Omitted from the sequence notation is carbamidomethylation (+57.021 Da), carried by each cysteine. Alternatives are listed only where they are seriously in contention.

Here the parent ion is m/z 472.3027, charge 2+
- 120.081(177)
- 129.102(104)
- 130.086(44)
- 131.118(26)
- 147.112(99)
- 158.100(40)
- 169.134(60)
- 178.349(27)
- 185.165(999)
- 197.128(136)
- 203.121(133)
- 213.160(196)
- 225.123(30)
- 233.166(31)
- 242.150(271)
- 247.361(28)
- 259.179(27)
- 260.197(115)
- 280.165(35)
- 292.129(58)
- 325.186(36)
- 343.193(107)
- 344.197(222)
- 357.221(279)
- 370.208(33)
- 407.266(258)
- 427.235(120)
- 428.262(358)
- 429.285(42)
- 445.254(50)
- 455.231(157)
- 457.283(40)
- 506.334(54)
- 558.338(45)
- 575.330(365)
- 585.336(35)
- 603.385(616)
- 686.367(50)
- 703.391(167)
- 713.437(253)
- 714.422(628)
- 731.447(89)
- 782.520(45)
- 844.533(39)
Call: VIQPVFLK, probability 99%
Formula: C47H78N10O10 | Monoisotopic mass: 942.5902 Da | Explained intensity: 62% | Cleavages seen: 7 of 7 | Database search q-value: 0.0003 | Neutral mass: 942.591 Da
Matched peaks:
- 120.081(177) [imm. F]
- 129.102(104) [y1-H2O]
- 130.086(44) [y1-NH3]
- 131.118(26) [?]
- 147.112(99) [y1]
- 158.100(40) [?]
- 169.134(60) [PV-CO internal]
- 178.349(27) [?]
- 185.165(999) [a2]
- 197.128(136) [PV internal]
- 203.121(133) [?]
- 213.160(196) [b2]
- 225.123(30) [?]
- 233.166(31) [?]
- 242.150(271) [IQ internal]
- 247.361(28) [?]
- 259.179(27) [?]
- 260.197(115) [y2]
- 280.165(35) [?]
- 292.129(58) [?]
- 325.186(36) [QPV internal]
- 343.193(107) [?]
- 344.197(222) [PVF internal]
- 357.221(279) [?]
- 370.208(33) [?]
- 407.266(258) [y3]
- 427.235(120) [?]
- 428.262(358) [?]
- 429.285(42) [?]
- 445.254(50) [?]
- 455.231(157) [?]
- 457.283(40) [PVFL internal]
- 506.334(54) [y4]
- 558.338(45) [?]
- 575.330(365) [?]
- 585.336(35) [?]
- 603.385(616) [y5]
- 686.367(50) [?]
- 703.391(167) [?]
- 713.437(253) [?]
- 714.422(628) [y6-NH3]
- 731.447(89) [y6]
- 782.520(45) [?]
- 844.533(39) [y7]

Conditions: Sample source (organism): Canis lupus familiaris. Sample conditions: strain: MDCK; material: small extracellular vesicles (100,000 g pellet) from conditioned medium; medium: culture medium without fetal bovine serum. Proteins were digested with trypsin. The instrument in this experiment was Q Exactive.